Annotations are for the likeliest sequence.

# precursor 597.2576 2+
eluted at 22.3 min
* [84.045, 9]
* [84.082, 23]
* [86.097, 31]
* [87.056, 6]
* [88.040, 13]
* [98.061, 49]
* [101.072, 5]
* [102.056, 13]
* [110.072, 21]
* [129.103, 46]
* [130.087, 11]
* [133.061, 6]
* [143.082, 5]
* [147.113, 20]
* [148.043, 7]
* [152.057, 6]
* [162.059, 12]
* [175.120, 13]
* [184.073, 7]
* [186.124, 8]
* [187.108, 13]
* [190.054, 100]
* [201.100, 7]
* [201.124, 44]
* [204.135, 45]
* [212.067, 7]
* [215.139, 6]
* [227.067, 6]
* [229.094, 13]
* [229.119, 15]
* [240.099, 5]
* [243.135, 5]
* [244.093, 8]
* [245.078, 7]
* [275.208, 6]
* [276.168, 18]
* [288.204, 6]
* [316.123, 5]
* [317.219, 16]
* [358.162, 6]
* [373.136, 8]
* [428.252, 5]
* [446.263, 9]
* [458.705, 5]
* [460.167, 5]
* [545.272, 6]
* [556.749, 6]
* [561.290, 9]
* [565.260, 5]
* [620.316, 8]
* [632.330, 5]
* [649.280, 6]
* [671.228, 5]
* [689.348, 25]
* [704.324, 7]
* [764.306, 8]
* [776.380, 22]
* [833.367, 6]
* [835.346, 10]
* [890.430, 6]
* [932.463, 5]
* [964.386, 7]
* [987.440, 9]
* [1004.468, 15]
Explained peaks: {"147.113": "y1+", "204.135": "y2+", "317.219": "y3+", "446.263": "y4+", "561.290": "y5+", "632.330": "y6+", "689.348": "y7+", "776.380": "y8+", "890.430": "y9+", "1004.468": "y10+", "190.054": "b1+", "129.103": "y1-H2O+", "130.087": "y1-NH3+", "186.124": "y2-H2O+", "187.108": "y2-NH3+", "428.252": "y4-H2O+", "987.440": "y10-NH3+", "240.099": "b2-CH4SO+", "162.059": "a1+", "565.260": "p-CH4SO++", "201.100": "int(NN-CO)", "215.139": "int(EI-CO)", "227.067": "int(DE-H2O)", "229.094": "int(NN)", "243.135": "int(EI)", "244.093": "int(GAD)", "245.078": "int(DE)", "373.136": "int(GADE)", "84.045": "E-H2O immonium", "84.082": "K-NH3 immonium", "86.097": "L/I immonium", "87.056": "N immonium", "88.040": "D immonium", "102.056": "E immonium"}
Sequence: [Acetyl]-M[Oxidation]NNSGADEIGK
Probability correct: 99%
Other candidates: none in contention
Modified residues: acetylation on the N-terminus and oxidation on M1 | Molecular formula: C46H76N14O21S | Calculated mass: 1192.5030 Da | Error: -2.0 ppm | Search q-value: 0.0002 | Protein match: DAZ-associated protein 1 (DAZAP1, Q96EP5) | Protein positions: 1-11 | Organism: Homo sapiens | Residues whose order the peaks leave open: none
Further peaks fit a co-eluting peptide: DLEADEEDTR [z=2] - y1+ 175.120, b2+ 229.119, y2+ 276.168, b3+ 358.162, y5+ 649.280, y6+ 764.306, y7+ 835.346, y8+ 964.386

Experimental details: Sample from Homo sapiens. Experimental condition: time: 1 h; method: label-free. Protease: trypsin. The fragmentation method was HCD.